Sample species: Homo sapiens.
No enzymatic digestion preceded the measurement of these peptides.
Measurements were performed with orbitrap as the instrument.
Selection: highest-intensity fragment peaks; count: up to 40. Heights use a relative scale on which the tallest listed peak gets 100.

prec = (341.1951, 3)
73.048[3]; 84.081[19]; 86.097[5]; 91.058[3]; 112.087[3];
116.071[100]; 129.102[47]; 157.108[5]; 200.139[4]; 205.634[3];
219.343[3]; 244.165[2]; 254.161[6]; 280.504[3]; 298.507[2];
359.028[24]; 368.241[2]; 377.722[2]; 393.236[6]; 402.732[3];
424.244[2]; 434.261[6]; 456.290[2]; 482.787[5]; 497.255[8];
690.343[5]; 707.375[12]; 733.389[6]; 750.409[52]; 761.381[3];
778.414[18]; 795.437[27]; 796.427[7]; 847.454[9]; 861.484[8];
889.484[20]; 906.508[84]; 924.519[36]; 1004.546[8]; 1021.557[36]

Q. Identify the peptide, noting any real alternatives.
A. RPRPPCAKP
Estimated confidence: 99%

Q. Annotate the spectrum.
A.
84.081: Imm-K-NH3
112.087: Imm-R-NH3
116.071: y1
200.139: AK internal
205.634: b3²⁺
244.165: y2
254.161: b2
393.236: b3-NH3
497.255: PPCAK internal
690.343: b6-NH3
707.375: b6
761.381: b7-NH3
778.414: b7
889.484: b8-NH3
906.508: b8